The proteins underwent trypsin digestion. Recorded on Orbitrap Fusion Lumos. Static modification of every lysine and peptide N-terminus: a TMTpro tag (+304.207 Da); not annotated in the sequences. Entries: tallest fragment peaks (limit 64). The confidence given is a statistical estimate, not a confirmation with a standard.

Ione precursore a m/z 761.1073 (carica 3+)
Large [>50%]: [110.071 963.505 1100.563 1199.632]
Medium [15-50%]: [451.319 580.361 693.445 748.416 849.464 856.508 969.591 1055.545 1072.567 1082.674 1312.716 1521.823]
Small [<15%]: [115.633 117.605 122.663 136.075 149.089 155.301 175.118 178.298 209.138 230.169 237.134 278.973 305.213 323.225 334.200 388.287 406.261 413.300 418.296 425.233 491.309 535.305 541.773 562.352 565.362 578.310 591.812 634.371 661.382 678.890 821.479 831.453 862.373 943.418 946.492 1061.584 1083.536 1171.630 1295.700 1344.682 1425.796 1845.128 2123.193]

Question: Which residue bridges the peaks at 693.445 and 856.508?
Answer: The match is tyrosine (Y): gap 163.063, residue mass 163.063.

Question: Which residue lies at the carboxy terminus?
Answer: Lysine (K).

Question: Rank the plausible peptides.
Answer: TEVNTNHVLIYIEK
Conf.: firm
Next best: none found

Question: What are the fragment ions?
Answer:
| m/z | ion |
|---|---|
| 451.319 | y1 |
| 580.361 | y2 |
| 693.445 | y3 |
| 856.508 | y4 |
| 969.591 | y5 |
| 1082.674 | y6 |
| 406.261 | b1 |
| 535.305 | b2 |
| 634.371 | b3 |
| 748.416 | b4 |
| 849.464 | b5 |
| 963.505 | b6 |
| 1100.563 | b7 |
| 1199.632 | b8 |
| 1312.716 | b9 |
| 1425.796 | b10 |
| 562.352 | y2-H2O |
| 831.453 | b5-H2O |
| 1083.536 | b7-NH3 |
| 591.812 | b8-NH3++ |
| 1295.700 | b9-NH3 |
| 1072.567 | a7 |
| 1171.630 | a8 |
| 209.138 | internal HV-CO |
| 237.134 | internal HV |
| 110.071 | immonium H |
| 136.075 | immonium Y |
| 305.213 | whole tag |

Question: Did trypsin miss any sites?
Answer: None.

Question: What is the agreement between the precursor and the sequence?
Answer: Error +1.1 ppm vs. calculated m/z 761.1064.